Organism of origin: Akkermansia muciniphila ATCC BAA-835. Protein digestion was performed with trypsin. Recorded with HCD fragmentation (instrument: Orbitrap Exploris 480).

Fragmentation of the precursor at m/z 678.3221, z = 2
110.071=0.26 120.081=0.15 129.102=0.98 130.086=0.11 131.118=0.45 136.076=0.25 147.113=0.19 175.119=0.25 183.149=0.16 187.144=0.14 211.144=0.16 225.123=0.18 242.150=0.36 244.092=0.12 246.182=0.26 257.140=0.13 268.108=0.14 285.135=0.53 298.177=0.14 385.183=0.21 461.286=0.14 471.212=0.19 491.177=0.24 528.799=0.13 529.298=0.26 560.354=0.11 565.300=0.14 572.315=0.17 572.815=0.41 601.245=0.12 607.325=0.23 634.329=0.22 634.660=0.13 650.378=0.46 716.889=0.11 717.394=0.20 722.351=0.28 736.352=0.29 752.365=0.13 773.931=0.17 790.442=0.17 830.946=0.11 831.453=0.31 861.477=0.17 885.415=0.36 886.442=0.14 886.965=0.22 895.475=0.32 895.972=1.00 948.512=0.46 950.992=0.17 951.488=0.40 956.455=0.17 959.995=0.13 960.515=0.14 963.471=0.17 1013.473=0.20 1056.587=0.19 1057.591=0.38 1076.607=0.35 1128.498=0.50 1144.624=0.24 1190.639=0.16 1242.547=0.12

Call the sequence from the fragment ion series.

Precursor m/z 678.3221, charge 2+, neutral mass 1354.630 Da.

Stepping through the y ions from the C-terminus, beginning from water plus a proton (19.018):
y1 175.119: +156.101 = R
y 607.325: +432.206 = a gap, left open
y 722.351: +115.026 = D
y 885.415: +163.064 = Y
y 956.455: +71.040 = A
y 1013.473: +57.018 = G
y 1128.498: +115.025 = D
y 1242.547: +114.049 = N
Remainder from the last y ion to MH+: 113.09 = L/I

Result: LNDGAYD<432.206>R, incomplete where a mass is shown. Leu and Ile weigh the same, so both are written L.

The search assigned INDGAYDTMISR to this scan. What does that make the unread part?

TMIS accounts for the 432.206 gap (calc. 432.204).
Total: 1354.619 Da calculated, 1354.630 Da from the precursor.

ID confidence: fairly confident
Peak assignments:
136.08: immonium Y
175.12: y1
607.33: y5
722.35: y6
885.42: y7
956.46: y8
1013.47: y9
1128.50: y10
1242.55: y11
Looks chimeric with: LQEDIDQIKSATEVASKR/3 at m/z 677.70, with b2 242.15, y4 461.29, y5 560.35, y7 790.44, y8 861.48, y9 948.51, y10 1076.61